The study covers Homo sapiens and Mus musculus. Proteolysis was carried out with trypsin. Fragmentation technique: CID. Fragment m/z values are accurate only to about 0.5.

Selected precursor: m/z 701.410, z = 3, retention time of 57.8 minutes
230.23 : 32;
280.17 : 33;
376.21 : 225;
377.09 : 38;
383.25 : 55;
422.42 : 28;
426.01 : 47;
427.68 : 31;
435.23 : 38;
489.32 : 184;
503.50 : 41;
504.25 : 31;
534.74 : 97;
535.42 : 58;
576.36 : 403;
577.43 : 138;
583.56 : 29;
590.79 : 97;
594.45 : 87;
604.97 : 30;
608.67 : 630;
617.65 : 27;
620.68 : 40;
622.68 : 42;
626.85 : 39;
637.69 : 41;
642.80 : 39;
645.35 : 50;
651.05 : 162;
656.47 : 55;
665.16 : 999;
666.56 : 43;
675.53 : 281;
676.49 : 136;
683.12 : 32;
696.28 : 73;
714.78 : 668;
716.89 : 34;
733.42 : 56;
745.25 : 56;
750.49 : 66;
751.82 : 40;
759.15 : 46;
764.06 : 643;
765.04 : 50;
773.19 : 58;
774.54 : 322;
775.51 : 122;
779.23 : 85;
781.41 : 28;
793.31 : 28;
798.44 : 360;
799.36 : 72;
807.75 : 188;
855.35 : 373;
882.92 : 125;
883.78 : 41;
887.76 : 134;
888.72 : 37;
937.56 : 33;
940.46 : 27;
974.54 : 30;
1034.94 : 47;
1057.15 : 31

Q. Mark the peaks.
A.
376.21: y1 +K[TMT6plex]
489.32: y2 +L
576.36: y3 +S
675.53: y4 +V
774.54: y5 +V
887.76: y6 +I
940.46: b6
534.74: b7++ +Q
608.67: b8++ +F
665.16: b9++ +I
714.78: b10++ +V
764.06: b11++ +V
807.75: b12++ +S
798.44: b12-H2O++
377.09: y1 M+1
577.43: y3 M+1
676.49: y4 M+1
775.51: y5 M+1
888.72: y6 M+1

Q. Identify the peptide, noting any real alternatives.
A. [TMT6plex]-THFTHSQFIVVSLK[TMT6plex] (99%)

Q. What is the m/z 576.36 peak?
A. Peak m/z 576.36 -> y3: the last 3 residues (SLK), charge 1+.

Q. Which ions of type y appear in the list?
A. y1, y2, y3, y4, y5 and y6.

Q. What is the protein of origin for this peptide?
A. Structural maintenance of chromosomes protein 2 (SMC2, O95347, Homo sapiens), residues 1133 to 1146; the same sequence is also encoded elsewhere (other genes: 1).